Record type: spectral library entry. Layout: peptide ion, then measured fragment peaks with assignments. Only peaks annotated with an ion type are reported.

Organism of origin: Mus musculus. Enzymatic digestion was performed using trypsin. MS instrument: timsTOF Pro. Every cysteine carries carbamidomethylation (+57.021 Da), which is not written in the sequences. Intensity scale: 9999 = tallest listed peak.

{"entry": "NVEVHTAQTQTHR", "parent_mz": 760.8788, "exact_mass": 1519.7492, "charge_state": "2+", "x": [343.159, 442.228, 551.289, 579.285, 642.327, 680.334, 751.873, 770.390, 841.426, 879.428, 924.460, 942.471, 1061.518, 1079.531, 1160.580, 1178.603, 1290.627, 1307.644, 1520.752], "i": [368, 112, 116, 326, 162, 297, 670, 319, 666, 153, 104, 975, 149, 1559, 119, 614, 164, 501, 9999], "assignment": ["b3", "b4", "a5", "b5", "y5", "b6", "precursor-18^2", "y6", "y7", "b8", "y8-18", "y8", "y9-18", "y9", "y10-18", "y10", "y11-17", "y11", "precursor"]}
ID confidence: 0.99